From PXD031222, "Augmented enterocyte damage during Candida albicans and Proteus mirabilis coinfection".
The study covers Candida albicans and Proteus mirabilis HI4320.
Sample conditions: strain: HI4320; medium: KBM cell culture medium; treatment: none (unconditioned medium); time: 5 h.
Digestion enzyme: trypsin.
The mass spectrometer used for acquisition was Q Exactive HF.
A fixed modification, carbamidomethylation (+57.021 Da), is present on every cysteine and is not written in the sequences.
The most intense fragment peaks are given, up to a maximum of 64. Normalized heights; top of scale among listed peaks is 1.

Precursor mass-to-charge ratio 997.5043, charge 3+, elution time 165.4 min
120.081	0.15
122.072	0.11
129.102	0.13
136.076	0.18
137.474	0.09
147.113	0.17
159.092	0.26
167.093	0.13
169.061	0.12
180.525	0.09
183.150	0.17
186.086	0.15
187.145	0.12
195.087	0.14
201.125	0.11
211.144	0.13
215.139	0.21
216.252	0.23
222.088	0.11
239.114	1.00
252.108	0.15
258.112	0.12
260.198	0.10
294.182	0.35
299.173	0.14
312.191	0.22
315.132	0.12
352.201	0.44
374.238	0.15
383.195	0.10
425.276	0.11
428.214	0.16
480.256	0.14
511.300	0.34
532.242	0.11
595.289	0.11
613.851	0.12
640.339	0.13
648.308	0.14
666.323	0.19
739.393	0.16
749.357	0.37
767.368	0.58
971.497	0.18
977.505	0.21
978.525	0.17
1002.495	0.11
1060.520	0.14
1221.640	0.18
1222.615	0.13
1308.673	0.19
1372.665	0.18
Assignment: THLQDATPLTLGQEISGWAAM[+15.9949]LEHNIK (firm, 99%)
Mods: oxidation on M21 | Formula: C131H208N36O42S | Mass error: -1.9 ppm | Backbone bonds with an ion: 14 of 26 | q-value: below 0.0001 | Source protein: Fumarate hydratase class II (fumC, B4EVY7) | Protein's organism: Proteus mirabilis
Annotated peaks: 129.102 is y1-H2O | 147.113 is y1 | 159.092 is W immonium | 183.150 is int(PL-CO) | 186.086 is int(GQ) | 187.145 is int(LT-CO) | 201.125 is int(IS) | 211.144 is int(PL) | 215.139 is int(LT) | 239.114 is b2 | 252.108 is int(HN) | 260.198 is y2 | 294.182 is int(TPL-H2O) | 299.173 is int(LGQ) | 312.191 is int(TPL) | 315.132 is int(QDA) | 352.201 is b3 | 374.238 is y3 | 425.276 is int(PLTL) | 428.214 is int(LQDA) | 480.256 is b4 | 511.300 is y4 | 595.289 is b5 | 640.339 is y5 | 648.308 is b6-H2O | 666.323 is b6 | 749.357 is b7-H2O | 767.368 is b7 | 971.497 is y8 | 977.505 is b9 | 1221.640 is y11-CH4SO | 1308.673 is y12-CH4SO | 1372.665 is y12